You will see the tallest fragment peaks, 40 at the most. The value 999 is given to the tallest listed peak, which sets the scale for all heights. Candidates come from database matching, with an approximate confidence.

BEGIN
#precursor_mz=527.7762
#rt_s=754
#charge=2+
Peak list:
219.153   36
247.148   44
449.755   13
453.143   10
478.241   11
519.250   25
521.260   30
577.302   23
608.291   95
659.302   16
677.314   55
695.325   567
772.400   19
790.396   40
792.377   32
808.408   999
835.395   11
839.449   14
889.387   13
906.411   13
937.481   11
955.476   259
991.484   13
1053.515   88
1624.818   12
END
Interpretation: VFLSSTEGSK
Assignment confidence: 99%
Formula: C46H75N11O17
Calculated mass: 1053.5342 Da
Error: +3.4 ppm
Intensity explained: 87%
Cleavages seen: 5 of 9
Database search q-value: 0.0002
Stretches of unproven order: T6-K10
Annotation:
- a(2), 219.153
- b(2), 247.148
- y(9)++, 478.241
- y(5), 521.260
- y(6), 608.291
- y(7)-H2O, 677.314
- y(7), 695.325
- y(8)-H2O, 790.396
- y(8), 808.408
- y(9), 955.476

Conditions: Species sampled: Phytophthora nicotianae. The study asks which membrane proteins of Phytophthora parasitica zoospores could mediate environmental sensing, and whether they are polarized between flagella and cell body. Flagella and cell bodies were separated by vortexing, enriched for membrane proteins, gel-fractionated into bands and analysed by label-free LC-MS/MS in four biological replicates per fraction. Sample details: material: zoospore flagella membrane fraction; time: zoospore stage; medium: V8 liquid medium, then 2% water agar for 7 days, zoospores released in water; extract: membrane-enriched (Mem-PER), SDS-PAGE gel band in-gel tryptic digest. Peptides were produced with trypsin as the protease. Acquired on timsTOF Pro.